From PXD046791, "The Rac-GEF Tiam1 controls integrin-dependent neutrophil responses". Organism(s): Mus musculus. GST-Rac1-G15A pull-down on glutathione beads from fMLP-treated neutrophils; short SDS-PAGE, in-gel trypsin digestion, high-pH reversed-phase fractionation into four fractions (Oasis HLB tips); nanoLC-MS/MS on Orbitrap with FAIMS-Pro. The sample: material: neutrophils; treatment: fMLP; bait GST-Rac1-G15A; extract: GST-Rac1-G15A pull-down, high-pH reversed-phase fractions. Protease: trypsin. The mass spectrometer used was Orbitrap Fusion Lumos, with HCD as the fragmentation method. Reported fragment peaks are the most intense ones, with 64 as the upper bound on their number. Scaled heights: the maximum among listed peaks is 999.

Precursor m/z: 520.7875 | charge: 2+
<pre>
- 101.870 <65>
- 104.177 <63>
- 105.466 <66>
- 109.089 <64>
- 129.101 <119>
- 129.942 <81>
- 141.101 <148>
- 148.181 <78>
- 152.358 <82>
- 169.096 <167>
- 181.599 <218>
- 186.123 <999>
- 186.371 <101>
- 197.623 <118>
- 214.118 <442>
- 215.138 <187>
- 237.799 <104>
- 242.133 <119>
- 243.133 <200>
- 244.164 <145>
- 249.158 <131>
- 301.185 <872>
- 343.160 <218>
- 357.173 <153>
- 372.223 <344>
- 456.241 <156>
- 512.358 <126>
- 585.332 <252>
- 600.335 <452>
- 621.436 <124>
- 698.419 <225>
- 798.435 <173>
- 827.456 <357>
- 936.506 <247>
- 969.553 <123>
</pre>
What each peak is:
ion	m/z
y3	301.185
y4	372.223
y6	585.332
y7	698.419
y8	827.456
b2	214.118
b3	343.160
b4	456.241
y1-H2O	129.101
a2	186.123
internal-AP-CO	141.101
internal-AP	169.096
internal-EI-CO	215.138
internal-EI	243.133
internal-EIN	357.173
Likeliest peptide: NVEINVAPGK (prob. 0.99)
Chemical formula: C45H77N13O15; Cleavages seen: 5 of 9; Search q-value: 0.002; From protein: Keratin, type I cytoskeletal 9 (KRT9, P35527); Organism: Homo sapiens; Precursor neutral mass: 1039.560 Da; Termini: one end was not made by the enzyme; Order not fixed by the main ion series: N1-V2, N5-V6, P8-K10